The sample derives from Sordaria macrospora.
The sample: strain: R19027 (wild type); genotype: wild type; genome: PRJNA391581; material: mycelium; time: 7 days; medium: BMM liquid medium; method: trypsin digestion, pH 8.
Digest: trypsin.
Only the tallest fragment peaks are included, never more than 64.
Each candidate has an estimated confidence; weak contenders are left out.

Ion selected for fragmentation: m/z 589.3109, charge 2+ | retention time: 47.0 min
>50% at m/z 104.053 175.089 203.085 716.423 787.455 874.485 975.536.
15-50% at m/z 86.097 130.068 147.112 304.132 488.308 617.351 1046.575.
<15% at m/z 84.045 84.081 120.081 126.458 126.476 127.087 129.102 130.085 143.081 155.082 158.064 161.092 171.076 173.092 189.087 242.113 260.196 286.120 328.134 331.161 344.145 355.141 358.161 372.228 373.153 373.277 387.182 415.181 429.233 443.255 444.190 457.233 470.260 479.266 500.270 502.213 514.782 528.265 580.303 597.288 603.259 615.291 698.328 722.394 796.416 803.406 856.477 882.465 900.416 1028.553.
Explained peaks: [(175.089, "a2"), (975.536, "y9"), (203.085, "b2"), (104.053, "M immonium"), (787.455, "y7"), (874.485, "y8"), (716.423, "y6"), (617.351, "y5"), (86.097, "L/I immonium"), (147.112, "y1"), (304.132, "b3"), (1046.575, "y10"), (488.308, "y4"), (514.782, "y10-H2O²⁺"), (171.076, "internal TS-H2O"), (260.196, "y2"), (129.102, "y1-H2O"), (373.277, "y3"), (1028.553, "y10-H2O"), (344.145, "internal VED"), (161.092, "internal TS-CO"), (130.085, "y1-NH3"), (189.087, "internal TS"), (173.092, "internal AT"), (415.181, "internal AVED"), (84.045, "E-H2O immonium"), (84.081, "K-NH3 immonium"), (373.153, "b4-H2O"), (444.190, "b5-H2O"), (358.161, "internal EDI"), (856.477, "y8-H2O"), (580.303, "parent-H2O²⁺"), (479.266, "y9-H2O²⁺"), (429.233, "y8-NH3²⁺"), (155.082, "internal AT-H2O"), (900.416, "b9-H2O"), (286.120, "b3-H2O"), (331.161, "internal ATSA")]
Peptide candidates:
1. MATSAVEDIIK - 0.99
Backbone bonds with an ion: 10 of 10
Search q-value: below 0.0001
From protein: Nicotinamide-nucleotide adenylyltransferase (SMACR_08788, A0A8S8ZFN5)
Species: Sordaria macrospora
Order not fixed by the main ion series: none